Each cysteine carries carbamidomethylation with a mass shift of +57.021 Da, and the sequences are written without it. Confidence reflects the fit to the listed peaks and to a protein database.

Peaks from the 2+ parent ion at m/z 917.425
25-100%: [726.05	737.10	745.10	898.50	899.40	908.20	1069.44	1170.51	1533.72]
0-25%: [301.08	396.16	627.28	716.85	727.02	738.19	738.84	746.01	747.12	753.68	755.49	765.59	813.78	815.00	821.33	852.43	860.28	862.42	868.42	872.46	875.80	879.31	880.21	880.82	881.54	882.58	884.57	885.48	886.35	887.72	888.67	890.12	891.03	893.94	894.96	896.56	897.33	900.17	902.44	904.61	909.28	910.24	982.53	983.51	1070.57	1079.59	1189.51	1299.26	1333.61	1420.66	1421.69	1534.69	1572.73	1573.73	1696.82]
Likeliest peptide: HYLSYTSGGLGAYSDSR [secure, 99%]
Modified residues: none
Calculated mass: 1832.8329 Da
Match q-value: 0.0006
Protein match: Aminotransferase class I/classII large domain-containing protein (KP509_25G051100, A0A8T2RS63)
Stretches of unproven order: G11-A12, Y13-D15, S16-R17
What each peak is: {"y5": 627.28, "y7": 755.49, "y8": 868.42, "y10": 982.53, "y11": 1069.44, "y12": 1170.51, "y13": 1333.61, "y14": 1420.66, "y15": 1533.72, "y16": 1696.82, "b2": 301.08, "b6": 765.59, "b7": 852.43, "b10": 1079.59, "b15": 1572.73, "b3-18": 396.16, "b12-18": 1189.51, "precursor-18^2": 908.20, "y10 M+1": 983.51, "y11 M+1": 1070.57, "y14 M+1": 1421.69, "y15 M+1": 1534.69, "b15 M+1": 1573.73}

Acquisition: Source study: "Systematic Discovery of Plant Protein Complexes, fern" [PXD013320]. Biological source: Ceratopteris richardii. Digestion of the proteins employed trypsin. Mass spectrometer used: Orbitrap Fusion. MS2 resolution: low (0.5 m/z tolerance).